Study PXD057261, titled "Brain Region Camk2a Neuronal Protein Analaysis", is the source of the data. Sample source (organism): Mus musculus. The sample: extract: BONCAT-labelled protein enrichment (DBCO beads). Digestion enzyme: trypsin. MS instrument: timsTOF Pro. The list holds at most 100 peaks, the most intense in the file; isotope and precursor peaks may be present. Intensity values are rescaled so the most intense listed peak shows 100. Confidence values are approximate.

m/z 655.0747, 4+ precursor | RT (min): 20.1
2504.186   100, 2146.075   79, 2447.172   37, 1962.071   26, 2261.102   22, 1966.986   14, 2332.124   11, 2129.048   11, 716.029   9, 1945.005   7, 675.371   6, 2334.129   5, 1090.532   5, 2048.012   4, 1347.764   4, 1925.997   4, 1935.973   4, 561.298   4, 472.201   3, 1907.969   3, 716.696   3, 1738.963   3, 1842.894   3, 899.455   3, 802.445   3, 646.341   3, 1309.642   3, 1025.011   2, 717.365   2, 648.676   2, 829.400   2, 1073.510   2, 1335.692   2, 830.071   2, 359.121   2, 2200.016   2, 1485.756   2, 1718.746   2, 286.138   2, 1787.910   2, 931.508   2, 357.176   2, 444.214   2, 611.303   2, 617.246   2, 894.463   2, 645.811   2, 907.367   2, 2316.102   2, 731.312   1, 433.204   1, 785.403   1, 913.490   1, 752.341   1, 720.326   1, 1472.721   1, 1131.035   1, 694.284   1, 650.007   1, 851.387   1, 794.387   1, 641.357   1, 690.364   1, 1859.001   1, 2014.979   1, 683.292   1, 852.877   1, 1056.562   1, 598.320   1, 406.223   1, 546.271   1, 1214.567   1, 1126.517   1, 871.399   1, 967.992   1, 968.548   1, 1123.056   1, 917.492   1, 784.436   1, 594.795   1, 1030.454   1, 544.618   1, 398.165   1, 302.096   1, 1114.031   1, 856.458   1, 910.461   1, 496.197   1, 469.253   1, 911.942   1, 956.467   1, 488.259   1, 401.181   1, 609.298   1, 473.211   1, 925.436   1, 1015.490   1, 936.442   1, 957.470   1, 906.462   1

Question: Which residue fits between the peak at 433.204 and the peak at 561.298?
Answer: It works out to 128.094, which fits lysine (K) (residue mass 128.095).

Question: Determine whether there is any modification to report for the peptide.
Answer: Yes, it carries carbamidomethylation on C15.

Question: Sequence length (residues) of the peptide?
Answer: 22 residues long.

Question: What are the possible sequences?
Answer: LGDADPNFDRLIAEC[+57.0215]QQLKEER (0.99)

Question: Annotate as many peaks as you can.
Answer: 433.204 (y3), 561.298 (y4), 802.445 (y6), 1090.532 (y8), 645.811 (y10²⁺), 1787.910 (y14), 894.463 (y14²⁺), 967.992 (y15²⁺), 1025.011 (y16²⁺), 2146.075 (y17), 716.029 (y17³⁺), 2261.102 (y18), 1131.035 (y18²⁺), 2332.124 (y19), 2447.172 (y20), 2504.186 (y21), 286.138 (b3), 357.176 (b4), 472.201 (b5), 683.292 (b7), 1214.567 (b11), 784.436 (y6-H2O), 785.403 (y6-NH3), 913.490 (y7-NH3), 1073.510 (y8-NH3), 2129.048 (y17-NH3), 1309.642 (b12-H2O), 302.096 (DAD internal), 359.121 (GDAD internal), 398.165 (ADPN internal)

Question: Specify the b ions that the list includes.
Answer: b3, b4, b5, b7 and b11.

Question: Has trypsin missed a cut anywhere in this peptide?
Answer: Missed cleavage count: 2; located after R10 and K19.